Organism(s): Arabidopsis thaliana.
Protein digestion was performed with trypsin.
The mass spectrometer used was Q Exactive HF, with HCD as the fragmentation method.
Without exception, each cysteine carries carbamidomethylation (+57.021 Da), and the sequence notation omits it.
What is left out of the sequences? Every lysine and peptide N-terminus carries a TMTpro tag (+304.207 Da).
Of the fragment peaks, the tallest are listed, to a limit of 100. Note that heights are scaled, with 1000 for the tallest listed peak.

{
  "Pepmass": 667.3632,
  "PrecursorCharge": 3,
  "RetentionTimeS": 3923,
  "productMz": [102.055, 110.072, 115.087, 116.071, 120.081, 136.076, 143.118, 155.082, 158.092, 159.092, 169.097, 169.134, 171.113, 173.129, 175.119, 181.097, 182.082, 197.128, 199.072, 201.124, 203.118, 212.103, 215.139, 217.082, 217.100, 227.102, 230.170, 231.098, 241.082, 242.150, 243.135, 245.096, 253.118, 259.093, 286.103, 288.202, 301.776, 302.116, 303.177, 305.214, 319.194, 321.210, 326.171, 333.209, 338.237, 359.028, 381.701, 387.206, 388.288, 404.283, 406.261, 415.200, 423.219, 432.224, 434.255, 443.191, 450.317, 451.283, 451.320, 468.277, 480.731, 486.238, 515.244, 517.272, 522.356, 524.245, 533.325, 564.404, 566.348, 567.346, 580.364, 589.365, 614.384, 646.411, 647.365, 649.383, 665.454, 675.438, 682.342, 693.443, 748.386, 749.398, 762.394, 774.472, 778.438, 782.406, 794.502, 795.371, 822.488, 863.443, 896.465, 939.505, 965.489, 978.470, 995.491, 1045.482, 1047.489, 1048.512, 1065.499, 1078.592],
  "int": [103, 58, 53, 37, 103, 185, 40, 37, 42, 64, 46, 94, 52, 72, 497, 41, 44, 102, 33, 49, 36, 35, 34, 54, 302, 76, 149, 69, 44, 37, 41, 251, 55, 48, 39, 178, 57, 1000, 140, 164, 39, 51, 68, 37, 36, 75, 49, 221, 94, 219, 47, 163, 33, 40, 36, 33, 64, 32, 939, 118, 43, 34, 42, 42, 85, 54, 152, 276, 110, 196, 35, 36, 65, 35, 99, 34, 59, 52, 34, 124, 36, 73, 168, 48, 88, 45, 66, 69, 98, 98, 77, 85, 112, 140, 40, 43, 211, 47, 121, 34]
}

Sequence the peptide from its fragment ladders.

A precursor at m/z 667.3632 with charge 3+ means a neutral mass of 1999.068 Da.

y series, read from the C-terminus, starting from water plus a proton (19.018):
y1 451.320: +432.302 = K(+304.21)
y2 564.404: +113.084 = L/I
y3 693.443: +129.039 = E
y4 822.488: +129.045 = E
Between the last y ion and the whole peptide (MH+): 1177.59 = residues not identified by this step

b series, N-terminal end first, starting from the mass of a proton (1.007):
b1 404.283: +403.276 = V with the terminal +304.21
b2 533.325: +129.042 = E
b3 647.365: +114.040 = N
b4 762.394: +115.029 = D
b5 863.443: +101.049 = T
b6 978.470: +115.027 = D
b7 1065.499: +87.029 = S

Joining the ladders at b 1065.499 and y 822.488: 113.10 = L/I

Matched peptide: VENDTDSLEELK. Calculated mass: 1999.061 Da. These steps cannot tell L from I.

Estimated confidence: 99%
Peak assignments: 102.055 immonium E | 305.214 intact tag | 404.283 b1 | 451.320 y1 | 533.325 b2 | 564.404 y2 | 647.365 b3 | 675.438 y3-18 | 693.443 y3 | 762.394 b4 | 822.488 y4 | 863.443 b5 | 978.470 b6 | 1047.489 b7-18 | 1065.499 b7